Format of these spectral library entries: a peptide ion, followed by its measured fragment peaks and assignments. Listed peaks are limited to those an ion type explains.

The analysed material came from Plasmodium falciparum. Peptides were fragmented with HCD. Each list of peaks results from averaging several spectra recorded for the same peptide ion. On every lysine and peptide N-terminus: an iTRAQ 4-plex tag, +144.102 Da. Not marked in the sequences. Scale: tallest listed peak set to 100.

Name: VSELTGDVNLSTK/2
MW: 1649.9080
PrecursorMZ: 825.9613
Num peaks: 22
145.109 29 cleaved tag
244.177 17 b1
291.215 58 y1
331.210 8 b2
392.263 52 y2
432.257 17 a3
442.242 8 b3-H2O
460.253 100 b3
479.296 65 y3
545.342 18 a4
573.337 69 b4
592.380 27 y4
656.373 29 b5-H2O
674.385 19 b5
706.422 31 y5
805.491 34 y6
816.957 22 precursor-H2O++
846.432 31 b7
920.522 10 y7
945.500 9 b8
977.540 32 y8
1078.583 18 y9
Posterior probability: 99%